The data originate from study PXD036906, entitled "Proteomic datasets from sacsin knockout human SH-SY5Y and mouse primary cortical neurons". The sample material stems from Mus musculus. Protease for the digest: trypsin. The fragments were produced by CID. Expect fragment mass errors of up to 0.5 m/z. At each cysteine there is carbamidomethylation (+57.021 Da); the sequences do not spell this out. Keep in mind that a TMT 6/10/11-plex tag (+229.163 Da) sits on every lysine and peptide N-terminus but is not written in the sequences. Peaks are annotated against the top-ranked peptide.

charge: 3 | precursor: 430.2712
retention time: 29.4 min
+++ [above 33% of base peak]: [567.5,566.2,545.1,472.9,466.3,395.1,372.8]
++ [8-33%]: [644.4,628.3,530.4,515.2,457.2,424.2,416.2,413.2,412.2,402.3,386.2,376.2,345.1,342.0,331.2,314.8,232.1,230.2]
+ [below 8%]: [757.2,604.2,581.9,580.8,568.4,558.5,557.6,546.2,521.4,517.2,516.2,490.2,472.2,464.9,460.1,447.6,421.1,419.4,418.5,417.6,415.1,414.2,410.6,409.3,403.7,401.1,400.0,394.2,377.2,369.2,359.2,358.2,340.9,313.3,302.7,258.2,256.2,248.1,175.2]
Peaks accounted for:
345.1,b1
358.2,y1-H2O
372.8,y4^2
376.2,y1
377.2,y1 iso1
416.2,b2
424.2,parent-H2O^3
457.2,b6^2
472.9,y6^2
515.2,y2-NH3
516.2,y2-NH3 iso1
545.1,b3
546.2,b3 iso1
644.4,b4
Ranked matches:
1) DAEVLRK 0.98
Modifications: only the fixed ones
Elemental formula: C51[13C]8H103N13[15N]2O16
Mass error: +0.1 ppm
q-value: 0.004
Order taken from the database: L5-R6